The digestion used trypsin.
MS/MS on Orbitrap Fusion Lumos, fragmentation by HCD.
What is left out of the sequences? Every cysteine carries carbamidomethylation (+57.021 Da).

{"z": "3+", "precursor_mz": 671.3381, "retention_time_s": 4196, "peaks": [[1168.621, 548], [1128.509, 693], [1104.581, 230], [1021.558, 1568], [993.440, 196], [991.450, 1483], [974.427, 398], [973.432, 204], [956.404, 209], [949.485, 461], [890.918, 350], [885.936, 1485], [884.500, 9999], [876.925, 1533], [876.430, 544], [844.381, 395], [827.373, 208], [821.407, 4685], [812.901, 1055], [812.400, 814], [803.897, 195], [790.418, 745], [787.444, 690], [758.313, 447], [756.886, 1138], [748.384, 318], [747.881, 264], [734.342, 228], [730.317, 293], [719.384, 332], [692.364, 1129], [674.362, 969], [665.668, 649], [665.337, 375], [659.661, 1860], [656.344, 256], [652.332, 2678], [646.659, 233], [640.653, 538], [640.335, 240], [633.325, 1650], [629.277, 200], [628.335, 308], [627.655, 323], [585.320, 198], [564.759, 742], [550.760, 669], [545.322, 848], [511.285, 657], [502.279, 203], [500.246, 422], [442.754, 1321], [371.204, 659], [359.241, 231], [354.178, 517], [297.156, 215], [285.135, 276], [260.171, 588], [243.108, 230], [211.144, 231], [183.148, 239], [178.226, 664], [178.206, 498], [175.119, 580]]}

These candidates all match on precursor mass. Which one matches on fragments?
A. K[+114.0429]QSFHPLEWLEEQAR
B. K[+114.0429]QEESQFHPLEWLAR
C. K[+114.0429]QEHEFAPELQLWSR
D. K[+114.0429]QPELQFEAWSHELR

The answer is B, K[+114.0429]QEESQFHPLEWLAR.

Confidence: almost certain, 99%
Fragment assignments:
- y1, 175.119
- int PL-CO, 183.148
- int PL, 211.144
- int FH, 285.135
- b2-NH3, 354.178
- y3, 359.241
- b2, 371.204
- y7^2, 442.754
- b3, 500.246
- y8-H2O^2, 502.279
- y8^2, 511.285
- y4, 545.322
- b8^2, 564.759
- y10-NH3^2, 640.335
- precursor-H2O^3, 665.337
- precursor-NH3^3, 665.668
- y5, 674.362
- y11^2, 692.364
- b11^2, 734.342
- y12-H2O^2, 747.881
- y12-H2O^2+i, 748.384
- y12^2, 756.886
- y6, 787.444
- y13-H2O^2, 812.400
- y13-NH3^2, 812.901
- y13^2, 821.407
- b6, 844.381
- y14-H2O^2, 876.430
- y14-NH3^2, 876.925
- y7, 884.500
- b7-H2O, 973.432
- b7-NH3, 974.427
- b7, 991.450
- y8, 1021.558
- b8, 1128.509
- y9, 1168.621